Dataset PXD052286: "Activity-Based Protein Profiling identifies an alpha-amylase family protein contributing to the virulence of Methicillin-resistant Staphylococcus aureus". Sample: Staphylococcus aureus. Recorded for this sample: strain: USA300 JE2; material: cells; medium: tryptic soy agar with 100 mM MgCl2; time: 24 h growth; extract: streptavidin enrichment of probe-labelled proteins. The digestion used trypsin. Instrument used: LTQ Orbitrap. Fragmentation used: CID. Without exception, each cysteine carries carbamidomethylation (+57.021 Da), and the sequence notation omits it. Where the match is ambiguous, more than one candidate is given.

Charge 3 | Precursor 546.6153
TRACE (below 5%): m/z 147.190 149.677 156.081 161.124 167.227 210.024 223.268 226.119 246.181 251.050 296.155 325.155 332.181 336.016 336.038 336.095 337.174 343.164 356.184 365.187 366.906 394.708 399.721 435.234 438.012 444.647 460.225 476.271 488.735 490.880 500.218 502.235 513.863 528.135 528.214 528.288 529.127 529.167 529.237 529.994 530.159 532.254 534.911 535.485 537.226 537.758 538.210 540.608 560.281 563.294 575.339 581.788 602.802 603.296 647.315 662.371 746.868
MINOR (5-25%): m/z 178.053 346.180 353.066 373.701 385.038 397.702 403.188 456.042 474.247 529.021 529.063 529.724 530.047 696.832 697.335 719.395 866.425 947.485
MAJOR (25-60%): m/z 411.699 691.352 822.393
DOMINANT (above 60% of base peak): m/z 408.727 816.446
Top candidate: PSHIGAQMPGSVTEVK, firm
Elemental formula: C70H116N20O23S
Theoretical neutral mass: 1636.8243 Da
Precursor mass error: -0.1 ppm
Share of listed intensity explained: 67%
Bonds covered: 9 of 15
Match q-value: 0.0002
Protein's organism: Staphylococcus aureus
Precursor neutral mass: 1636.824 Da
Specificity: one end was not made by the enzyme
Marked peaks:
246.18,y2+
476.27,y4+
575.34,y5+
662.37,y6+
719.40,y7+
816.45,y8+
408.73,y8++
947.49,y9+
474.25,y9++
435.23,b4+
563.29,b6+
691.35,b7+
346.18,b7++
822.39,b8+
411.70,b8++
460.23,b9++
488.74,b10++
532.25,b11++
581.79,b12++
696.83,b14++
399.72,y8-H2O++
337.17,b7-H2O++
403.19,b8-NH3++
540.61,p-H2O+++
697.34,b14++ M+1